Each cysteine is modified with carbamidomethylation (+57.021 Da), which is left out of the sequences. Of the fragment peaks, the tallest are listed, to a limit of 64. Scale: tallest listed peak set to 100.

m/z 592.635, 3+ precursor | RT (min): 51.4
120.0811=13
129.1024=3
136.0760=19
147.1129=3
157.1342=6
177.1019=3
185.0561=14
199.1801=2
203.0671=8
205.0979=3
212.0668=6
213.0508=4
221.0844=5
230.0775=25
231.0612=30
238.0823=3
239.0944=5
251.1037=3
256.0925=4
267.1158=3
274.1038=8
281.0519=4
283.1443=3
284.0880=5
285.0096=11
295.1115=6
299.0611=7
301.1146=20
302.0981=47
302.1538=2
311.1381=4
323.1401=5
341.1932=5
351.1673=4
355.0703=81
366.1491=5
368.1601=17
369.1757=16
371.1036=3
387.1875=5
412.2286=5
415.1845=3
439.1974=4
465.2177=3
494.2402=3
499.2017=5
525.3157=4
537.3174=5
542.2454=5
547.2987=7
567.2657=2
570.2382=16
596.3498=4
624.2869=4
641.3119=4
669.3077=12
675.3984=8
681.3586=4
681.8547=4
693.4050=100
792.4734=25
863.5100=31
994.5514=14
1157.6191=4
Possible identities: {"DN[+0.9840]AIGFYMAVPALAGHK": 0.90, "DNAIGFYMAVPALAGHK as its M+1 isotope": 0.10}
The extra dalton could be deamidation or an isotope peak.
Modified residues: deamidation on N2
Chemical formula: C81H122N20O23S
Share of listed intensity explained: 59%
Taxon: Homo sapiens
Order taken from the database: D1-N2, G5-F6, G15-H16
Fragment matches under the best match: 120.0811 = F immonium; 129.1024 = y1-H2O; 136.0760 = Y immonium; 147.1129 = y1; 177.1019 = internal-GF-CO; 203.0671 = a2; 205.0979 = internal-GF; 213.0508 = b2-H2O; 231.0612 = b2; 267.1158 = internal-YM-CO; 274.1038 = a3; 283.1443 = internal-FY-CO; 284.0880 = b3-H2O; 295.1115 = internal-YM; 302.0981 = b3; 302.1538 = internal-MAV; 311.1381 = internal-FY; 341.1932 = y3; 366.1491 = internal-YMA; 368.1601 = internal-GFY; 387.1875 = a4; 412.2286 = y4; 415.1845 = b4; 465.2177 = internal-YMAV; 499.2017 = internal-GFYM; 525.3157 = y5; 547.2987 = internal-PALAGH; 596.3498 = y6; 681.3586 = y13++; 681.8547 = y13++ iso1; 693.4050 = y7; 792.4734 = y8; 863.5100 = y9; 994.5514 = y10; 1157.6191 = y11

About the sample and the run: The biological source of the sample is Homo sapiens. Peptides were produced with trypsin as the protease. The fragments were produced by HCD.